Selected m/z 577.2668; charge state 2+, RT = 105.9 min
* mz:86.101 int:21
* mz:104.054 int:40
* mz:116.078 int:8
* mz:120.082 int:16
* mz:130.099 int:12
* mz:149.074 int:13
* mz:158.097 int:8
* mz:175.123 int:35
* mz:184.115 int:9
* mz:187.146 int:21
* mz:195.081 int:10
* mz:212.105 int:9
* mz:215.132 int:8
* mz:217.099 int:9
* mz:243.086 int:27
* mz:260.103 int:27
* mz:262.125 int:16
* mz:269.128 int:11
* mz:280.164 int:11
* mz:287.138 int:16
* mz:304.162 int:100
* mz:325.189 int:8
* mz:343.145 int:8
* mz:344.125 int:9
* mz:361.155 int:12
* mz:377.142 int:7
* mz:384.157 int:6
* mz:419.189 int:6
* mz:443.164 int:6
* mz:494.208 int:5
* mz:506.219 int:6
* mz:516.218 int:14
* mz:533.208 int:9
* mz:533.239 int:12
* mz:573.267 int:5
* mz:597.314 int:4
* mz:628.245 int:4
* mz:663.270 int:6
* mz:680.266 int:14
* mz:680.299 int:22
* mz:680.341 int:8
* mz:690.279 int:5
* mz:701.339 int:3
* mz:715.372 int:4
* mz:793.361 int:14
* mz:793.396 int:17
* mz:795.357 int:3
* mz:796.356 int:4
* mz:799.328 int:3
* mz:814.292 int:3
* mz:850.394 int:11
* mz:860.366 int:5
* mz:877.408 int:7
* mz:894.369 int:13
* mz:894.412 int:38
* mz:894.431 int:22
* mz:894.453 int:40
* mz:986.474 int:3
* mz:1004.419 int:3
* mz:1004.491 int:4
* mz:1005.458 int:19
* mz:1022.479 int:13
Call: MQTLFNDER
Assignment confidence: very strong, 99%
Mods: none
Molecular formula: C48H76N14O17S
Mass error: -3.7 ppm
Share of listed intensity explained: 43%
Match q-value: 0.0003
Taxon: Helicobacter pylori
Measured neutral mass: 1152.519 Da
Order taken from the database: E8-R9
Peak identities:
- M immonium, 104.054
- F immonium, 120.082
- b_2, 260.103
- y_2-NH3, 287.138
- y_2, 304.162
- b_3-H2O, 343.145
- b_3-NH3, 344.125
- b_3, 361.155
- y_3, 419.189
- y_4, 533.239
- y_5-NH3, 663.270
- y_5, 680.299
- y_6, 793.396
- y_7-NH3, 877.408
- y_7, 894.431
- y_8-H2O, 1004.491
- y_8-NH3, 1005.458
- y_8, 1022.479

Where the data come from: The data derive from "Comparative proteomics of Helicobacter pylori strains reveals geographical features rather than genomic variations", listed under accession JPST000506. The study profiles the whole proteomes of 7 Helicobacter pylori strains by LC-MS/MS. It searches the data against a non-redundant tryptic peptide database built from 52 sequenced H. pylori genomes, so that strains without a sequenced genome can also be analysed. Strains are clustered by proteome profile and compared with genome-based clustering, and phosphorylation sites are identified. Recorded for this sample: organism: Helicobacter pylori. The digestion used trypsin.